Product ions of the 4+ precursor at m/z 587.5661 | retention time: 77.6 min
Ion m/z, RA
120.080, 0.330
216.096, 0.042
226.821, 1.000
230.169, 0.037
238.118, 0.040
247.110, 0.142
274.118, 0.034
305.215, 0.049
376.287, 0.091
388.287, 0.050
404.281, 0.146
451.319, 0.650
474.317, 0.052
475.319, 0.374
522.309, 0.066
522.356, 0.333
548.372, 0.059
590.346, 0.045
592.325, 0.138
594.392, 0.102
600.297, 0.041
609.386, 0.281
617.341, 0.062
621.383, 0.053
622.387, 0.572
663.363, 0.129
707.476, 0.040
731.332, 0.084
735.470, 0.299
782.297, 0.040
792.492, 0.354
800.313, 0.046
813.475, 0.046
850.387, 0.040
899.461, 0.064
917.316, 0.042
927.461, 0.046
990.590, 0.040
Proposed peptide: (+304.21)-VAFLGPTNEDDAGFSAK(+304.21)
Match confidence: near certain, 99%
Chemical formula: C93[13C]14H165N21[15N]4O33
Precursor error: +0.0 ppm
Explained intensity: 62%
Protein match: Pilus assembly protein (Bd0115, Q6MRG9)
Organism: Bdellovibrio bacteriovorus
Precursor neutral mass: 2346.235 Da
Residues the ladder does not order: P6-T7, N8-A12, G13-F14
Fragment assignments: 120.080: Imm-F; 216.096: internal TN; 305.215: whole tag; 376.287: a1; 404.281: b1; 451.319: y1; 475.319: b2; 522.356: y2; 594.392: a3; 609.386: y3; 622.387: b3; 707.476: a4; 735.470: b4; 792.492: b5; 813.475: y5; 990.590: b7

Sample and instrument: Sample organism: Bdellovibrio bacteriovorus HD100. The digestion used trypsin. The instrument in this experiment was Orbitrap Fusion Lumos.